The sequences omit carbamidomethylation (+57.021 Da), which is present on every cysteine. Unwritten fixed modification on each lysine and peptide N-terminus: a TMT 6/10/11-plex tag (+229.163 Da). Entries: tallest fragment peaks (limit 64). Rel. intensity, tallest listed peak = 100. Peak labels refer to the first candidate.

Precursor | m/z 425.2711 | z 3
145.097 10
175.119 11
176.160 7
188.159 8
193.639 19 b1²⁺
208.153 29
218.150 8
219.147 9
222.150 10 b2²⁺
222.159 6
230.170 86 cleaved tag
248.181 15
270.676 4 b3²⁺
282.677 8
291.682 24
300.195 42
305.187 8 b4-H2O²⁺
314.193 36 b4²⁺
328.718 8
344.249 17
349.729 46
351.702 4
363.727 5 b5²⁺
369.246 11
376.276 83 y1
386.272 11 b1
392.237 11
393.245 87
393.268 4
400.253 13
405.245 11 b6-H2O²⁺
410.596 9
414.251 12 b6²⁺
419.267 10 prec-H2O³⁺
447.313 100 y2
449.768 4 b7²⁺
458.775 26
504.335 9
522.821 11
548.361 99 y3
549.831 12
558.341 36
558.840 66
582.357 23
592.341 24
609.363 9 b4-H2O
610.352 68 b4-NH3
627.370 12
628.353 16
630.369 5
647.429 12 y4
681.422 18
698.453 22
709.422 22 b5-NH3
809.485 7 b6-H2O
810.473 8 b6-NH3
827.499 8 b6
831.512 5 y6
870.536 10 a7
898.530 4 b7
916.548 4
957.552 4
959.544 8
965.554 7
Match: RGPSVTAK (firm, 99%)
Formula: C50[13C]8H102N14[15N]2O15
Mass error: -0.4 ppm
Backbone bonds with an ion: 7 of 7
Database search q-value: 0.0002
Protein: Peptidyl-prolyl cis-trans isomerase C (PPIC, P45877)
Residues: 32-39

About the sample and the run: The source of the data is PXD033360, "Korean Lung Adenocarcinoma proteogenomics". Origin (species): Homo sapiens. Conditions of this sample: material: lung tissue; clinical group: never-smoker lung adenocarcinoma without EGFR or ALK alteration; extract: tryptic peptides, high-pH reversed-phase fraction, global proteome; fraction: 4. Digestion of the proteins employed trypsin. Instrument = Q Exactive; fragmentation = HCD.